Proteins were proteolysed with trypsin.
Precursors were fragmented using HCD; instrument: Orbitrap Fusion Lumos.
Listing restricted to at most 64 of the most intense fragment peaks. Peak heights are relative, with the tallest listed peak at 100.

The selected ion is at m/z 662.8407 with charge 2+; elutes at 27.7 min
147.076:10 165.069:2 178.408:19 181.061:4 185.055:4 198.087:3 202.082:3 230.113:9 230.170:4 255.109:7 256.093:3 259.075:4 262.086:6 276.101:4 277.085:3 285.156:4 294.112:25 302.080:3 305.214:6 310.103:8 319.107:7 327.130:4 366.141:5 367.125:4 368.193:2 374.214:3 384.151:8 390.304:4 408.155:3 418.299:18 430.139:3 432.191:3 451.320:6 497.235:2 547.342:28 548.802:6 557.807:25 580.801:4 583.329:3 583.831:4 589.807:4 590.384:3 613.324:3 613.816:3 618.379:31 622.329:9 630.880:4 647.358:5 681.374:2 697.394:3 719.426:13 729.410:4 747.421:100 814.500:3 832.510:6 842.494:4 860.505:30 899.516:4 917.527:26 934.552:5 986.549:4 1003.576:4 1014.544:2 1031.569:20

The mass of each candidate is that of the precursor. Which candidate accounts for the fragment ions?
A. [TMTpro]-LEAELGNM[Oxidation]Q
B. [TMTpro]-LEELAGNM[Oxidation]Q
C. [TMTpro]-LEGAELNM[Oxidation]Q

Answer: A, [TMTpro]-LEAELGNM[Oxidation]Q.

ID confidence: 0.99
Peak labels: 147.076 y1; 230.113 y2-CH4SO; 262.086 internal NM[Oxidation]; 276.101 y2-H2O; 277.085 y2-NH3; 285.156 internal LGN; 294.112 y2; 305.214 tag ion; 319.107 internal GNM[Oxidation]; 390.304 a1; 408.155 y3; 418.299 b1; 432.191 internal LGNM[Oxidation]; 547.342 b2; 590.384 a3; 618.379 b3; 719.426 a4; 729.410 b4-H2O; 747.421 b4; 832.510 a5; 842.494 b5-H2O; 860.505 b5; 899.516 b6-H2O; 917.527 b6; 1003.576 a7; 1014.544 b7-NH3; 1031.569 b7